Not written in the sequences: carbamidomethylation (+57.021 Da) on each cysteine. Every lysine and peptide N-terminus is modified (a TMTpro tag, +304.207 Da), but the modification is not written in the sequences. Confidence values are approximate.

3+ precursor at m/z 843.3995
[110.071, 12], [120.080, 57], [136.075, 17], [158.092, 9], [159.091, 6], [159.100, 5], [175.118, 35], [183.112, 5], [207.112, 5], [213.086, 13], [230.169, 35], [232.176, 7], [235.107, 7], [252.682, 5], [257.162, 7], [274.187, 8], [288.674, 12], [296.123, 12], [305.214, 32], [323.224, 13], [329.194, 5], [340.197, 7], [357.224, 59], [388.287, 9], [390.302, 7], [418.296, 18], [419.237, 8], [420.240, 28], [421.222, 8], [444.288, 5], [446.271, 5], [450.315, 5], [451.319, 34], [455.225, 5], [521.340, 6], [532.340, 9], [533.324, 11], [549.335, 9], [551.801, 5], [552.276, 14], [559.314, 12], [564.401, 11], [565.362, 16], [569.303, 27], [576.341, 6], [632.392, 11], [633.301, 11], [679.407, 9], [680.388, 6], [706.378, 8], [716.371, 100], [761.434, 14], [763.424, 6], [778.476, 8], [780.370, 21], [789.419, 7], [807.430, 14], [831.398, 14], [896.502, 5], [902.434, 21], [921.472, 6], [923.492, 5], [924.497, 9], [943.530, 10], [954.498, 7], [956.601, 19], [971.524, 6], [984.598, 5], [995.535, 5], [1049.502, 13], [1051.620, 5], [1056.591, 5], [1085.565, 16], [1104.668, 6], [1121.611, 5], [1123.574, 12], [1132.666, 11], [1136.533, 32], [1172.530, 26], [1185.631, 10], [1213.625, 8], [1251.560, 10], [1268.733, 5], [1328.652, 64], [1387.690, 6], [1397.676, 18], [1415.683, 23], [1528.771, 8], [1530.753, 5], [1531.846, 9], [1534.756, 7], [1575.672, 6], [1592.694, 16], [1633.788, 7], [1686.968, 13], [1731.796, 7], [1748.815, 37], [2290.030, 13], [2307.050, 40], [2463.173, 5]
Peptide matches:
1) RDFTFNQDSFADFPDM(ox)VR	99%
Mods: oxidation on M16 | Calculated mass: 2527.1763 Da | Precursor mass error: +0.2 ppm | Share of listed intensity explained: 52% | Cleavages seen: 12 of 17 | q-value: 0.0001 | Protein match: Lysosomal alpha-glucosidase (Gaa, P70699) | Observed mass: 2527.177 Da | Order not shown by the fragments: R1-D2, F3-F5, F10-A11, P14-D15
Annotated peaks: 175.118 -> y1, 274.187 -> y2, 421.222 -> y3, 633.301 -> y5, 780.370 -> y6, 576.341 -> b2, 288.674 -> b2++, 971.524 -> b5, 1085.565 -> b6, 1213.625 -> b7, 1328.652 -> b8, 1415.683 -> b9, 1633.788 -> b11, 1748.815 -> b12, 158.092 -> y1-NH3, 257.162 -> y2-NH3, 357.224 -> y3-CH4SO, 569.303 -> y5-CH4SO, 716.371 -> y6-CH4SO, 831.398 -> y7-CH4SO, 902.434 -> y8-CH4SO, 1049.502 -> y9-CH4SO, 1136.533 -> y10-CH4SO, 1251.560 -> y11-CH4SO, 559.314 -> b2-NH3, 706.378 -> b3-NH3, 807.430 -> b4-NH3, 954.498 -> b5-NH3, 1397.676 -> b9-H2O, 1731.796 -> b12-NH3, 943.530 -> a5, 1185.631 -> a7, 1387.690 -> a9, 120.080 -> F immonium, 305.214 -> intact tag

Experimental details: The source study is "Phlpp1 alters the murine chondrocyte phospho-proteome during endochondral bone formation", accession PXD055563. The sample material stems from Mus musculus. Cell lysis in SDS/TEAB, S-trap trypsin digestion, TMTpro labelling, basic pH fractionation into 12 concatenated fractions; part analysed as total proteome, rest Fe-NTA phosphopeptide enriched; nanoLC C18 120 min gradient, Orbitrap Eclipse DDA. Recorded for this sample: material: chondrocytes; extract: total protein (unenriched); fraction: 10. The digest was prepared with trypsin.